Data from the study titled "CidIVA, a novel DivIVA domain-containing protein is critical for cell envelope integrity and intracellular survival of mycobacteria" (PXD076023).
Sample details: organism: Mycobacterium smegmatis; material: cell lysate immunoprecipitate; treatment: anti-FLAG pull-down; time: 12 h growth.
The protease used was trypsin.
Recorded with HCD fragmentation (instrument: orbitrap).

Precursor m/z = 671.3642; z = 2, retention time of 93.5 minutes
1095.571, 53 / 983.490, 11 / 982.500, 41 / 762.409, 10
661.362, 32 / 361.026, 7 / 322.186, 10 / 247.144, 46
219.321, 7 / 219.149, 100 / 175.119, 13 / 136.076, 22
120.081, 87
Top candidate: FVLGYTPLEFR, probability 0.99
Chemical formula: C66H96N14O16
Monoisotopic mass: 1340.7129 Da
Matched intensity: 94%
Bonds covered: 6 of 10
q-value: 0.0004
Observed mass: 1340.714 Da
Order not shown by the fragments: F1-V2, G4-Y5, P7-E9
Ions assigned: 120.081 [imm F], 136.076 [imm Y], 175.119 [y1+], 219.149 [a2+], 247.144 [b2+], 322.186 [y2+], 661.362 [y5+], 762.409 [y6+], 982.500 [y8+], 1095.571 [y9+]